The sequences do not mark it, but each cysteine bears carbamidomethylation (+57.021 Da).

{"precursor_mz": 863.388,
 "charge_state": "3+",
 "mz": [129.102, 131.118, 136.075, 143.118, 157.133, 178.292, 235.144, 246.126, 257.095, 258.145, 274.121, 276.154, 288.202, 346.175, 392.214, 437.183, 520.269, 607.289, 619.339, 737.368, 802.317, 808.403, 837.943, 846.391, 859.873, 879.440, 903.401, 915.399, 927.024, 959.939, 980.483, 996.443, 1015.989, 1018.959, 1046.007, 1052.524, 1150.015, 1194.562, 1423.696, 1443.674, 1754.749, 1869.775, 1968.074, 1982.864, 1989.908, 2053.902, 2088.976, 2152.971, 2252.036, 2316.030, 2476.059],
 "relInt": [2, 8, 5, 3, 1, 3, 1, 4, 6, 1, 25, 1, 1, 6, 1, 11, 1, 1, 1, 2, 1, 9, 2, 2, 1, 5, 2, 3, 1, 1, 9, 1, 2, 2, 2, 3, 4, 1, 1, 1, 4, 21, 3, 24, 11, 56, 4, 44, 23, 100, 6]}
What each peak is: 129.102 -> y1-H2O | 136.075 -> immonium Y | 246.126 -> a2 | 258.145 -> y2-H2O | 274.121 -> b2 | 276.154 -> y2 | 437.183 -> b3 | 607.289 -> b5 | 737.368 -> y7 | 808.403 -> y8 | 879.440 -> y9
Peptide call: LCYVALGFEQEM(+15.99)AT(+79.97)AASSSSLEK
Chance of being right: 85%
Molecular formula: C107H171N26O42PS2
Calculated mass: 2587.1223 Da
Taxon: Mus musculus
Measured neutral mass: 2587.142 Da

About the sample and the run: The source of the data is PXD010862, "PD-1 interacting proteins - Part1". In terms of species, the sample is from Mus musculus. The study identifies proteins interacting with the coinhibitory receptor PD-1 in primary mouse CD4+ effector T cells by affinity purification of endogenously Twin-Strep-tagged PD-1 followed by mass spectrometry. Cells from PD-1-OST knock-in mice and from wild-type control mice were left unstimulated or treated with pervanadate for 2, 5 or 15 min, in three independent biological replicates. Short-term expanded CD4+ T cells were lysed in n-dodecyl-β-maltoside buffer. Affinity purification was on Strep-Tactin beads with D-biotin elution, then tryptic digestion. Analysis was on an Orbitrap Fusion Lumos using DDA HCD for the spectral library and SWATH-MS for quantification. The sample: material: CD4+ effector T cells; extract: Strep-Tactin affinity purification of PD-1 complexes. Proteolytic enzyme: trypsin. Data acquired on Orbitrap Fusion Lumos. Where isotope peaks gave a fragment's charge, it was converted to its singly charged m/z.